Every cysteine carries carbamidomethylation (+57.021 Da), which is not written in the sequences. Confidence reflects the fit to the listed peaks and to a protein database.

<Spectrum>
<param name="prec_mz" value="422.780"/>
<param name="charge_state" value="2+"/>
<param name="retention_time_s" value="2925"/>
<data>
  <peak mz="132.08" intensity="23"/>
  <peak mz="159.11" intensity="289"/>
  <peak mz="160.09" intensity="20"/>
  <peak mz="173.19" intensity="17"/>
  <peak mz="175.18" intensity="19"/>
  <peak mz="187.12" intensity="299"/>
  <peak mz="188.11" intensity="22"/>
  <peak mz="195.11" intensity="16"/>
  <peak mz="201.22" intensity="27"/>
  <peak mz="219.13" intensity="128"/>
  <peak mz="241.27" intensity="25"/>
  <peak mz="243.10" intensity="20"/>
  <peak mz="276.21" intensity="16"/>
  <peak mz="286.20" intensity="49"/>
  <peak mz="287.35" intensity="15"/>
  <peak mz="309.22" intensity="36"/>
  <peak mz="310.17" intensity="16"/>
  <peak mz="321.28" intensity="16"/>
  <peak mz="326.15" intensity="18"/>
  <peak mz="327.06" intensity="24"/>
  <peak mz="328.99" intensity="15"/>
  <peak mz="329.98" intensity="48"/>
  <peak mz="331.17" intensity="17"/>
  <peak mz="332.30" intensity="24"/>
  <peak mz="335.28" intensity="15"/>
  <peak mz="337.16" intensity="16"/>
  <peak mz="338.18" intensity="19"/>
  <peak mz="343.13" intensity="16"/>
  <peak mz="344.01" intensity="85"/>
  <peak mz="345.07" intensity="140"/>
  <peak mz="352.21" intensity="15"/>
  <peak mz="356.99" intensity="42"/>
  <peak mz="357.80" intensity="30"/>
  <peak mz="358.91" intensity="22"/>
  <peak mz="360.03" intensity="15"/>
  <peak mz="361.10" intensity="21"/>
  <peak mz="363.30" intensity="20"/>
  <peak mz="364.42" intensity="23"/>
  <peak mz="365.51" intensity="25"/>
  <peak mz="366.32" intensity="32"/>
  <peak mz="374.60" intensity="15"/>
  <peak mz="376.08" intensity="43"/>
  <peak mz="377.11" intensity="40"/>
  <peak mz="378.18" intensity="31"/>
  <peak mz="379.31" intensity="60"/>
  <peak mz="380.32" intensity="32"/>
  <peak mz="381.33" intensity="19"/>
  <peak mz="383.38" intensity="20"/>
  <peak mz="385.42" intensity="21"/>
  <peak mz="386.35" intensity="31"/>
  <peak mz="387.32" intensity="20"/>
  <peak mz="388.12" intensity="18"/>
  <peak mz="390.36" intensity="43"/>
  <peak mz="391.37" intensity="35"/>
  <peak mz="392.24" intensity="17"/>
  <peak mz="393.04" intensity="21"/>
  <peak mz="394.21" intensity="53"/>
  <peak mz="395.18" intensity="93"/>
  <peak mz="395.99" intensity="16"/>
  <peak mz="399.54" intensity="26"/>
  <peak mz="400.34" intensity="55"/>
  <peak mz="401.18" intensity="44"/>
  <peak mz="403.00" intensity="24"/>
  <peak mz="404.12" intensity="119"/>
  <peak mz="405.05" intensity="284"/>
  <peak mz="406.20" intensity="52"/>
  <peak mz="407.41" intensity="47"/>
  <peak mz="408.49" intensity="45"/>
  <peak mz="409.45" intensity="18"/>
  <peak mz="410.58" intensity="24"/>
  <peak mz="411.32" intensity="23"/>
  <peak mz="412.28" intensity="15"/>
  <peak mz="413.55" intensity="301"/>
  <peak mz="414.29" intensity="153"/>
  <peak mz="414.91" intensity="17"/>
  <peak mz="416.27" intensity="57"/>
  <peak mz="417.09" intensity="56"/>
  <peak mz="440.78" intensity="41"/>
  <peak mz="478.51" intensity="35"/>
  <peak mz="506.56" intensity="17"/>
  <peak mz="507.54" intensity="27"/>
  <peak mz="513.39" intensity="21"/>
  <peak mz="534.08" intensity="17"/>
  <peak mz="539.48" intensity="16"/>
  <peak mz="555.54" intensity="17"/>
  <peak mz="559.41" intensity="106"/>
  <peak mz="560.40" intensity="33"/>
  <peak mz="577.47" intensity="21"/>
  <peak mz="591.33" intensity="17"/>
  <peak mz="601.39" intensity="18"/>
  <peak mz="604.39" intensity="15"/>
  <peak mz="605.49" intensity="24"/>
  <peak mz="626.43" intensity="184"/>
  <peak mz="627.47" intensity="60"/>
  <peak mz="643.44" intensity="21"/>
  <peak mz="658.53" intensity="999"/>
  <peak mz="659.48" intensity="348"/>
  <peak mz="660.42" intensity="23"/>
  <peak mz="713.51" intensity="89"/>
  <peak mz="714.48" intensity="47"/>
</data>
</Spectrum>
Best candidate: SVVKVLSL (99%)
Chemical formula: C39H73N9O11; Calculated monoisotopic mass: 843.5430 Da; Matched intensity: 51%; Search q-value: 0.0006; Peptide ends: one end was not made by the enzyme; Order taken from the database: S1-V2, K4-V5
Annotated peaks: 132.08 [y1], 159.11 [a2], 187.12 [b2], 219.13 [y2], 286.20 [b3], 332.30 [y3], 413.55 [parent-H2O^2], 513.39 [b5], 559.41 [y5], 560.40 [y5 iso1], 626.43 [b6], 627.47 [b6 iso1], 658.53 [y6], 659.48 [y6 iso1], 713.51 [b7], 714.48 [b7 iso1]

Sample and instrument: The sample: run type: standard; material: synthetic tryptic peptide pool. Peptides were fragmented with CID and the spectra were recorded on Orbitrap Fusion ETD. Low-resolution MS/MS; allow 0.5 m/z on fragment masses. The sample consists of synthetic peptides.